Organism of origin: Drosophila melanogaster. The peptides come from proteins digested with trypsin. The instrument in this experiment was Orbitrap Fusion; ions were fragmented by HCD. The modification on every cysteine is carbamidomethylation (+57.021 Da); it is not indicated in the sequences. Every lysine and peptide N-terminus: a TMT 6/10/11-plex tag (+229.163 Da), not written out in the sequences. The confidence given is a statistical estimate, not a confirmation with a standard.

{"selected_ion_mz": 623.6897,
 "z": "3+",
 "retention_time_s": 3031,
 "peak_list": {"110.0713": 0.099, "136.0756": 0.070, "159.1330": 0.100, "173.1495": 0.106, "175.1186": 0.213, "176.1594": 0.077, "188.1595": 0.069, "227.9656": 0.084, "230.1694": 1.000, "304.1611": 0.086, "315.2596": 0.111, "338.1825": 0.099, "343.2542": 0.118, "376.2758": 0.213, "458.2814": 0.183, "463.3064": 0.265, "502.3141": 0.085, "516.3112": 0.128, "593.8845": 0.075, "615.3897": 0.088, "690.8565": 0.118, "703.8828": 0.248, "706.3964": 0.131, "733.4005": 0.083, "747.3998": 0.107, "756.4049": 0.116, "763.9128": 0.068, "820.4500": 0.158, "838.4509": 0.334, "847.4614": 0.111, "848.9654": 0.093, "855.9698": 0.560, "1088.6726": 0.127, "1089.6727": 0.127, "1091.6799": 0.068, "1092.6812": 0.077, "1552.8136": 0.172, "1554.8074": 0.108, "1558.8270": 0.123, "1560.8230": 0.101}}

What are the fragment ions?
y1 376.2758
y2 463.3064
y5 838.4509
y8(2+) 706.3964
y9(2+) 763.9128
b1 343.2542
b2 458.2814
b5(2+) 516.3112
b8(2+) 703.8828
b9(2+) 747.3998
a1 315.2596
Y immonium 136.0756
intact tag 230.1694

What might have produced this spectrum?
IDQ(deam)SKPYDSK
Certainty: 95%

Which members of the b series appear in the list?
b1, b2, b5, b8 and b9.

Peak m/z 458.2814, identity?
m/z 458.2814 is b2: the first 2 residues (ID), charge 1+.

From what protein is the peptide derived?
Myosin heavy chain, muscle (Mhc, P05661), residues 26 to 35; number of other genes with the same peptide: 2.